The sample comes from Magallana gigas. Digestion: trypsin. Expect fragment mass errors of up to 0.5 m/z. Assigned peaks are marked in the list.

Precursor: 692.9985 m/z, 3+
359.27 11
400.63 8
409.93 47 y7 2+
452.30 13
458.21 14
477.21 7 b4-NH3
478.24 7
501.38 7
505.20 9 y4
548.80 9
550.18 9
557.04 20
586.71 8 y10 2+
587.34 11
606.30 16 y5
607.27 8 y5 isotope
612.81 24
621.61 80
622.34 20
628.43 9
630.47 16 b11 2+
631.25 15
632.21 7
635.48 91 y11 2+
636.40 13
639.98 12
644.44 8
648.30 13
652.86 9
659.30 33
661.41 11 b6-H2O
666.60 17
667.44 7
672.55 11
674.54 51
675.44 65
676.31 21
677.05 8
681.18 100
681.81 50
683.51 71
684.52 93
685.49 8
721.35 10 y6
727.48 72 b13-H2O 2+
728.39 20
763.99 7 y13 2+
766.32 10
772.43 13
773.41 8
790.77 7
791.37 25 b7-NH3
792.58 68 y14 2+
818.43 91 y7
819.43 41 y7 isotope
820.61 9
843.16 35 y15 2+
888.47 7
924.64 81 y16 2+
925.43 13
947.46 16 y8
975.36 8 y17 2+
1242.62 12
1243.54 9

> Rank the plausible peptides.
QTYTGKEPPQEPDTTTQR (very high)

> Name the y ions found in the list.
y4, y5, y6, y7, y8, y10, y11, y13, y14, y15, y16 and y17.